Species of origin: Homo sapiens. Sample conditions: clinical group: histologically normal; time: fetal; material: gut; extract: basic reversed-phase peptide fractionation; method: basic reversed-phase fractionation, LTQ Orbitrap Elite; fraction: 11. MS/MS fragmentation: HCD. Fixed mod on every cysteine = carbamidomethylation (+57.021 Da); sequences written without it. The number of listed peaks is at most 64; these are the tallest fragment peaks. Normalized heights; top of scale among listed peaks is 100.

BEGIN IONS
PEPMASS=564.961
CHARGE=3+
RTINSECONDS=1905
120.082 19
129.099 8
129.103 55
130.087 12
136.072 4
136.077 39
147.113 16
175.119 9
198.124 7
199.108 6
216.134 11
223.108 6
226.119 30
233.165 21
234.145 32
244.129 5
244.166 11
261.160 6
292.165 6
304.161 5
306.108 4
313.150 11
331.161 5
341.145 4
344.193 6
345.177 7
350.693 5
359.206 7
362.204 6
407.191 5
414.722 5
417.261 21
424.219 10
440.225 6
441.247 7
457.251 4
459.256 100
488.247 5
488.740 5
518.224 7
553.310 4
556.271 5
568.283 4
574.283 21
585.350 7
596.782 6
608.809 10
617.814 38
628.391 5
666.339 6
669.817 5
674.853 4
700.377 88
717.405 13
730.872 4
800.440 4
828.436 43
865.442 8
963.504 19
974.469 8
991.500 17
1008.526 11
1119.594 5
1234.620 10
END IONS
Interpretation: FIRPADQYKDPQSK (0.99)
Modifications: none
Molecular formula: C76H117N21O23
Calculated mass: 1691.8631 Da
Intensity explained: 85%
Backbone bonds with an ion: 11 of 13
Source protein: Unconventional myosin-VI (MYO6, Q9UM54)
Protein's organism: Homo sapiens
Residues the ladder does not order: F1-I2, P4-A5
Peak identities: y4 = 459.26 | b6 = 700.38 | y1-H2O = 129.10 | b7 = 828.44 | Y immonium = 136.08 | b10(2+) = 617.81 | y2 = 234.15 | int. PQ = 226.12 | a2 = 233.17 | b3 = 417.26 | y5 = 574.28 | a8 = 963.50 | F immonium = 120.08 | b8 = 991.50 | y1 = 147.11 | y1-NH3 = 130.09 | int. PQS = 313.15 | y2-H2O = 216.13 | b10 = 1234.62 | b10-H2O(2+) = 608.81 | y7-H2O(2+) = 424.22 | b8-NH3 = 974.47 | y7 = 865.44 | int. PQ-CO = 198.12 | y3-NH3 = 345.18 | y4-H2O = 441.25 | b5 = 585.35 | int. RPAD = 440.23 | int. YK = 292.17 | y3-H2O = 344.19 | b2 = 261.16 | b11(2+) = 666.34 | y3 = 362.20 | b9 = 1119.59 | y5-H2O = 556.27 | int. YKD = 407.19 | y8-H2O(2+) = 488.25 | int. KD = 244.13 | b7(2+) = 414.72 | b6(2+) = 350.69 | y8-NH3(2+) = 488.74 | int. DPQ = 341.15 | a7 = 800.44